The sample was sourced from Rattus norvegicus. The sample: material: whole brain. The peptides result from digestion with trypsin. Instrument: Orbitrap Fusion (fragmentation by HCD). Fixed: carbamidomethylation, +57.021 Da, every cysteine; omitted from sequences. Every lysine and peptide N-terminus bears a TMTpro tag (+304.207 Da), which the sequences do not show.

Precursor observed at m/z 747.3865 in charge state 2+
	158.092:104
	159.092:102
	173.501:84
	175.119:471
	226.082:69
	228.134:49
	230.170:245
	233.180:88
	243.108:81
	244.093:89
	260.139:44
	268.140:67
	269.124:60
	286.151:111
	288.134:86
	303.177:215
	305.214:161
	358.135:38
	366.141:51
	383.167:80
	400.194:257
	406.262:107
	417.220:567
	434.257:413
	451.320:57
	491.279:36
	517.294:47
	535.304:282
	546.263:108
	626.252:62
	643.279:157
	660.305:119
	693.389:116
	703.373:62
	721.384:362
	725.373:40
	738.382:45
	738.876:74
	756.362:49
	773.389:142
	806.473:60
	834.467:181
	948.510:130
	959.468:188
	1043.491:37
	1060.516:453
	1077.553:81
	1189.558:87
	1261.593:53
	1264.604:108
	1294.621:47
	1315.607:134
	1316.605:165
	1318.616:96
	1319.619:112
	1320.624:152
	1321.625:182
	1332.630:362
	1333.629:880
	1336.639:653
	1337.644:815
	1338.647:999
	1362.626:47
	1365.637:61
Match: ETWLNENQR [0.99]
Modified residues: only the fixed ones; Chemical formula: C58[13C]7H101N17[15N]2O21; Error: -0.7 ppm; Intensity explained: 49%; Measured neutral mass: 1492.758 Da
Peaks accounted for:
158.092 → y1-NH3+
159.092 → immonium W
175.119 → y1+
226.082 → internal NE-H2O
228.134 → internal LN
243.108 → internal NQ
244.093 → internal NE
260.139 → internal TW-CO
286.151 → y2-NH3+
288.134 → internal TW
303.177 → y2+
305.214 → intact tag
358.135 → internal NEN
400.194 → y3-NH3+
406.262 → a1+
417.220 → y3+
434.257 → b1+
517.294 → b2-H2O+
535.304 → b2+
546.263 → y4+
643.279 → y5-NH3+
660.305 → y5+
693.389 → a3+
703.373 → b3-H2O+
721.384 → b3+
738.382 → prec-H2O++
738.876 → prec-NH3++
756.362 → y6-NH3+
773.389 → y6+
806.473 → a4+
834.467 → b4+
948.510 → b5+
959.468 → y7+
1043.491 → y8-NH3+
1060.516 → y8+
1077.553 → b6+